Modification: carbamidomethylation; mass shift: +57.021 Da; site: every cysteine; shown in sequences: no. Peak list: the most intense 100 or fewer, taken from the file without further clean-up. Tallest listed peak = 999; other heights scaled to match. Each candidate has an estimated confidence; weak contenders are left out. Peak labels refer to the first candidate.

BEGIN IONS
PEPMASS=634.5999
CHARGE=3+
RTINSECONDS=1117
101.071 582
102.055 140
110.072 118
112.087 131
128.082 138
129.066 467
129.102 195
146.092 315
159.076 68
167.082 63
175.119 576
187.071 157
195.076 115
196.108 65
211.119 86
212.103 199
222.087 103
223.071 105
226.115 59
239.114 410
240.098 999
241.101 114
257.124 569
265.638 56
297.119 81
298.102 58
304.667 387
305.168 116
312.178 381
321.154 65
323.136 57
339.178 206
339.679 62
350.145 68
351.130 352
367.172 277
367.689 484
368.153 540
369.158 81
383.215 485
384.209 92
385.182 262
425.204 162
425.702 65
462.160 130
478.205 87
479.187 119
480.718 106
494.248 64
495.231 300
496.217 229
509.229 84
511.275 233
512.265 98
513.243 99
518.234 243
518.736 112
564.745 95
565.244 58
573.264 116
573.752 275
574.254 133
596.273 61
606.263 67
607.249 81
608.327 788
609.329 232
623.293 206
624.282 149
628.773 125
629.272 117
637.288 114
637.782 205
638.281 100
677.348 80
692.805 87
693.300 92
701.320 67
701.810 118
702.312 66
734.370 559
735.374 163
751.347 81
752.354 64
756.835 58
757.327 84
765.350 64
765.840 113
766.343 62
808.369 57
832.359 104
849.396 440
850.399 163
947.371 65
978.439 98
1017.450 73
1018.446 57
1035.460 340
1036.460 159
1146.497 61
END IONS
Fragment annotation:
ion	m/z
y1 +R	175.119
y2 +H	312.178
y3 +A	383.215
y4 +Q	511.275
y5 +P	608.327
y5++	304.667
y8 +DGS(ph)	947.371
b2 +QQ	257.124
b3 +Q	385.182
b4 +Q	513.243
y4-NH3	494.248
y6-H3PO4	677.348
y6-H3PO4++	339.178
y7-H3PO4	734.370
y7-H3PO4++	367.689
y8-H3PO4	849.396
y8-H3PO4++	425.204
y9-H3PO4	978.439
y10-H3PO4	1035.460
y10-H3PO4++	518.234
b2-H2O	239.114
b2-NH3	240.098
b3-H2O	367.172
b3-NH3	368.153
b4-H2O	495.231
b4-NH3	496.217
b5-H2O	623.293
b5-NH3	624.282
b6-H2O	751.347
b7-H2O	808.369
a1	101.071
internal GE-CO	159.076
internal GE	187.071
imm(E)	102.055
imm(H)	110.072
imm(R-NH3)	112.087
b2-NH3 iso1	241.101
y5++ iso1	305.168
y6-H3PO4++ iso1	339.679
b3-NH3 iso1	369.158
y8-H3PO4++ iso1	425.702
y10-H3PO4++ iso1	518.736
y5 iso1	609.329
y7-H3PO4 iso1	735.374
b6-H2O iso1	752.354
y8-H3PO4 iso1	850.399
y10-H3PO4 iso1	1036.460
Ranked matches: {"QQQQQQGEDGS(ph)PQAHR": "firm, 99%"}
PTMs: phosphorylation on S11
Share of listed intensity explained: 67%
Cleavages seen: 9 of 15
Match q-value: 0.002
Source protein: Androgen receptor (AR, P10275)
Taxon: Homo sapiens
Observed mass: 1900.778 Da
Residues whose order the peaks leave open: Q5-E8, D9-S11

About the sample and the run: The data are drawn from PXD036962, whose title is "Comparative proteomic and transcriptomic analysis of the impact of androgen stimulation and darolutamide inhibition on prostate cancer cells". Sample: Homo sapiens. Experimental condition: strain: VCaP; material: prostate cancer cell line. The peptides result from digestion with trypsin. Which instrument and fragmentation? Q Exactive Plus and HCD.